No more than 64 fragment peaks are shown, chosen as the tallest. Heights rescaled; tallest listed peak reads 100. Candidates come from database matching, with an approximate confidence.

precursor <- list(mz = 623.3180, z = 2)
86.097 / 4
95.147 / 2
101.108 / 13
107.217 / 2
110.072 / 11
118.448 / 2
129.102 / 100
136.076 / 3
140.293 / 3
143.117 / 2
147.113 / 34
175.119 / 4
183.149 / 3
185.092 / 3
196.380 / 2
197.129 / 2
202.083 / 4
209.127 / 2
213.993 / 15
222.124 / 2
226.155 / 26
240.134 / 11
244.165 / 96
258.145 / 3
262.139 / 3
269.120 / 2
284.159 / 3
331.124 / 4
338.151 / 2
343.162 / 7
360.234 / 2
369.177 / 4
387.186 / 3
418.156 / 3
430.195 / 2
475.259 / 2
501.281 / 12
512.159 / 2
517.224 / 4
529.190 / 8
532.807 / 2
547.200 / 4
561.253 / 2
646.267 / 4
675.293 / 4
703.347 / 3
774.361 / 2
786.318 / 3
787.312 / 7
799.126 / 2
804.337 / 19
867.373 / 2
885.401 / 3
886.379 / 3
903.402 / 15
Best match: KEESSNEVVPK 99%
Molecular formula: C52H88N14O21
Calculated monoisotopic mass: 1244.6248 Da
Intensity explained: 76%
Cleavages seen: 8 of 10
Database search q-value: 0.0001
Observed mass: 1244.621 Da
Residues whose order the peaks leave open: K1-E2
Peak labels: y1-H2O 129.102; y2 244.165; y1 147.113; y2-H2O 226.155; b7 804.337; b8 903.402; a1 101.108; b2-H2O 240.134; internal NEV 343.162; b7-NH3 787.312; internal SNE 331.124; b6 675.293; b3-H2O 369.177; internal SN 202.083; b3 387.186; b2 258.145; internal ESSN 418.156; b8-NH3 886.379; b8-H2O 885.401; b7-H2O 786.318; internal VP 197.129; b5 561.253; b6^2+ 338.151; internal SNEV 430.195

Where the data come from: Species sampled: Saccharomyces cerevisiae. Recorded for this sample: medium: YPD. Digested with trypsin. Acquired on Q Exactive HF.